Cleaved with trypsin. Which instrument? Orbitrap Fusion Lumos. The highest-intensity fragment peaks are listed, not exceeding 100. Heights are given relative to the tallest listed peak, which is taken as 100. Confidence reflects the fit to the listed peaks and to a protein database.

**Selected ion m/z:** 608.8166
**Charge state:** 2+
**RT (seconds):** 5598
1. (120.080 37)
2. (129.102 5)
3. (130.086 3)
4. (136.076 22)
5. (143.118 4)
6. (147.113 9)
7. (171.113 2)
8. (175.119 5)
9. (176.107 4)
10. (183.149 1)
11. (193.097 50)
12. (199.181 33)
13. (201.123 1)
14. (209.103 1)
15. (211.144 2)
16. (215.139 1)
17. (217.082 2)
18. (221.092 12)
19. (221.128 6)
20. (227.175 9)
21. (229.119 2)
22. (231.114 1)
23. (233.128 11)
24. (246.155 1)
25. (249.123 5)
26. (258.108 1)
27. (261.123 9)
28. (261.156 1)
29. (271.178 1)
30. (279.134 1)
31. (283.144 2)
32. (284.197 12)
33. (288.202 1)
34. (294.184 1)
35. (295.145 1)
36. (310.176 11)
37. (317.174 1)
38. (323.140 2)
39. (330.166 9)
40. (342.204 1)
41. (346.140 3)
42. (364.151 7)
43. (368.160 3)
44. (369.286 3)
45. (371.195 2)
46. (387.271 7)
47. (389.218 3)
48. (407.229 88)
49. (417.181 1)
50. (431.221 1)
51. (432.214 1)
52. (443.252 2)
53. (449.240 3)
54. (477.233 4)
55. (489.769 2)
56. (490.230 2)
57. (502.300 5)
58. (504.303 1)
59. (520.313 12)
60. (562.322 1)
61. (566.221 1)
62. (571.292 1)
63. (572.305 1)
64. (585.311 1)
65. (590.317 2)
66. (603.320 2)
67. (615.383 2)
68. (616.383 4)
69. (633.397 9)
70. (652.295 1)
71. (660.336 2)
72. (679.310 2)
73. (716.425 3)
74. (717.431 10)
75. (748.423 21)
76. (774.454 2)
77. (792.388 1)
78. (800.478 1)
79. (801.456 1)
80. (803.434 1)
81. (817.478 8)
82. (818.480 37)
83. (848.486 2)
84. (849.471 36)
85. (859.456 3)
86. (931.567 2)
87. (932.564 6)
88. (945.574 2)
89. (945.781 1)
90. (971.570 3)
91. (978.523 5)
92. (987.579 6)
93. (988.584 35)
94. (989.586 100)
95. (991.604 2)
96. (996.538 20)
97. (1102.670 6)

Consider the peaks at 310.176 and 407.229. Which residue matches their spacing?
For a gap of 97.053, the match is proline (P), with residue mass 97.053.

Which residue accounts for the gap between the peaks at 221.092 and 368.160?
Gap 147.068: phenylalanine (F), residue mass 147.068.

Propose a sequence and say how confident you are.
GYFTDLLPYK (0.98)

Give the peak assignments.
407.229,y3
193.097,a2
120.080,immonium F
849.471,y7
136.076,immonium Y
748.423,y6
996.538,y8
520.313,y4
221.092,b2
310.176,y2
233.128,int PY-CO
330.166,int TDL
261.123,int PY
147.113,y1
633.397,y5
364.151,int FTD
221.128,int FT-CO
249.123,int FT
978.523,y8-H2O
129.102,y1-H2O
477.233,int FTDL
130.086,y1-NH3
389.218,y3-H2O
368.160,b3
346.140,int FTD-H2O
443.252,int TDLL
489.769,y8-H2O++
211.144,int LP
679.310,b6-H2O
217.082,int TD
229.119,int DL
231.114,int FT-H2O
792.388,b7-H2O
342.204,int DLL
566.221,b5-H2O
201.123,int DL-CO
183.149,int LP-CO
Probably mixed in: LIGITTLDVIR, charge 2, m/z 607.38; its peaks: y1 175.119, b2 227.175, b3 284.197, y2 288.202, y3 387.271, y4 502.300, y5 615.383, y6 716.425, y7 817.478, y9 987.579